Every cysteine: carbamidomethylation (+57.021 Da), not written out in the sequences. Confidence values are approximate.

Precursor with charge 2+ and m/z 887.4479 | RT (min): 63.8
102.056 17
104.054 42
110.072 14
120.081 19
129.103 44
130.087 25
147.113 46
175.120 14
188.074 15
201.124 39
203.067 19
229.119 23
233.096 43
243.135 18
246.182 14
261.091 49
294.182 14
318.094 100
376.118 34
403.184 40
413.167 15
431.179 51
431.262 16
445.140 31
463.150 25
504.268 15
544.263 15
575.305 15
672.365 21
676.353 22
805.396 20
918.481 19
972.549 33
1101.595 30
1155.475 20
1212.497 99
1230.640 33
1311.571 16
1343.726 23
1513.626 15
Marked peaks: 147.113: y1 +K | 431.262: y4 +GNI | 972.549: y9 | 1101.595: y10 +E | 1230.640: y11 +E | 1343.726: y12 +L | 672.365: y12++ | 203.067: b2 +SD | 318.094: b3 +D | 431.179: b4 +I | 544.263: b5 +L | 129.103: y1-H2O | 130.087: y1-NH3 | 413.167: b4-H2O | 805.396: b15-H2O++ | 403.184: a4 | 102.056: imm(E)
Possible sequences:
1. SDDILEEGEKNLGNIK (confident)
Modifications: none; Elemental formula: C74H124N20O30; Theoretical neutral mass: 1772.8792 Da; Order not fixed by the main ion series: S1-D2, G8-L12, G13-I15

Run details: Sample: Homo sapiens. The sample: material: kidney tissue; method: LC-MS/MS, Q Exactive HF. Protease used: trypsin. The technique used to fragment the peptides was HCD.